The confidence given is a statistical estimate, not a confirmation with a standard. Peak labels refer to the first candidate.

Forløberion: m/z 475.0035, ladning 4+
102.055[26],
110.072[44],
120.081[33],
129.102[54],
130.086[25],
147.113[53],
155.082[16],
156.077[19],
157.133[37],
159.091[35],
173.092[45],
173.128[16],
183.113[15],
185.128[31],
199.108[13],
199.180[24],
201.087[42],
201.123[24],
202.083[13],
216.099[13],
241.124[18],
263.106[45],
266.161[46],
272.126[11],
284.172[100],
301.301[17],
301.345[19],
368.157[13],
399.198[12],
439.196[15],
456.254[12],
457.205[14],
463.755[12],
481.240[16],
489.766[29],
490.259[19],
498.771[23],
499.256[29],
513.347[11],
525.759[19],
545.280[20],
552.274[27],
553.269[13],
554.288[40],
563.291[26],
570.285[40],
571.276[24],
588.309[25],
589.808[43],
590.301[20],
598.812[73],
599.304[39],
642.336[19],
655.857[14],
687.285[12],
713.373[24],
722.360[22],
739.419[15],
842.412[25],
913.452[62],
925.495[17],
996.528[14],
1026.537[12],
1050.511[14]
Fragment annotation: 147.113: y_1 +K, 284.172: y_2 +H, 399.198: y_3 +D, 739.419: y_6 +ARL, 925.495: y_7 +W, 996.528: y_8 +A, 498.771: y_8^2, 563.291: y_9^2 +E, 598.812: y_10^2 +A, 201.123: b_2 +LS, 129.102: y_1-H2O, 130.086: y_1-NH3, 266.161: y_2-H2O, 489.766: y_8-H2O^2, 490.259: y_8-NH3^2, 554.288: y_9-H2O^2, 589.808: y_10-H2O^2, 590.301: y_10-NH3^2, 183.113: b_2-H2O, 499.256: b_5-H2O, 570.285: b_6-H2O, 571.276: b_6-NH3, 173.128: a_2, 155.082: internal-TA-H2O, 157.133: internal-AI-CO, 173.092: internal-TA, 185.128: internal-AI, 201.087: internal-AE, 202.083: internal-SN, 216.099: internal-NT, 272.126: internal-AEA, 456.254: internal-ARLD, 102.055: E immonium, 110.072: H immonium, 159.091: W immonium
ID: LSNTTAIAEAWARLDHK (99%)
PTMs: none | Matched intensity: 64% | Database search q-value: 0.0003 | Measured neutral mass: 1895.985 Da | Specificity: one end was not made by the enzyme | Stretches of unproven order: L1-S2, N3-I7, A12-L14

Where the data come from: Species of origin: Mus musculus. Protease: trypsin. For these measurements the instrument was Q Exactive HF and fragmentation was done by HCD.